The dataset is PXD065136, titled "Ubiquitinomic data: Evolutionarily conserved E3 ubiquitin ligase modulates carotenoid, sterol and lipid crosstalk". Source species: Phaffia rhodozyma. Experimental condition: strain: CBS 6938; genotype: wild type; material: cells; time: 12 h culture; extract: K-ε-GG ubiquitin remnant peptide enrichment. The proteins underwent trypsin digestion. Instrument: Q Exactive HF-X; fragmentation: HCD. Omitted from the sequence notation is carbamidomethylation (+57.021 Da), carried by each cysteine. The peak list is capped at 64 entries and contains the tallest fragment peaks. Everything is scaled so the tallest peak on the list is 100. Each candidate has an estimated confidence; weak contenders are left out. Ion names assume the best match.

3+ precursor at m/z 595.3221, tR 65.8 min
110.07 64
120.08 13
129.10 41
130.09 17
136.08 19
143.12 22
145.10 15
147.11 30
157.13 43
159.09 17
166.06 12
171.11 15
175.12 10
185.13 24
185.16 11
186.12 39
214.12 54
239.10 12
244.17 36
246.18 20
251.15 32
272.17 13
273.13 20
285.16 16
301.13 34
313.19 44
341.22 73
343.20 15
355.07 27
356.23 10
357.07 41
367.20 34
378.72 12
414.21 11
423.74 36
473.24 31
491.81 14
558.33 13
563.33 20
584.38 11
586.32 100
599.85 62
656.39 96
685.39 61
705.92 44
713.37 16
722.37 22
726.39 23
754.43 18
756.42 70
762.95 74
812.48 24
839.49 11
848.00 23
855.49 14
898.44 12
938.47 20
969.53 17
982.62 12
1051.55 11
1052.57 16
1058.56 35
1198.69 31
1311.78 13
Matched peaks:
m/z 110.07: imm(H)
m/z 129.10: y1-H2O
m/z 130.09: y1-NH3
m/z 136.08: imm(Y)
m/z 147.11: y1
m/z 157.13: a2
m/z 171.11: y3^2
m/z 185.13: b2
m/z 244.17: y2
m/z 313.19: b3
m/z 341.22: y3
m/z 367.20: y7^2
m/z 414.21: int(IHY)
m/z 423.74: y8^2
m/z 563.33: b5
m/z 713.37: b13-H2O^2
m/z 722.37: b13^2
m/z 726.39: b6
m/z 938.47: b8
m/z 1051.55: b9
m/z 1058.56: y10
Best hit: ALQIHYPDIHGPTPPK
Probability: 99%
Also possible: n/a
Mods: none; Calculated monoisotopic mass: 1782.9417 Da; Bonds covered: 9 of 15; Protein: Aromatic amino acid aminotransferase and related proteins (A0A0F7SUL7); Location: 289-304; Taxon: Phaffia rhodozyma; Residues whose order the peaks leave open: A1-L2, I4-H5, P7-D8, H10-T13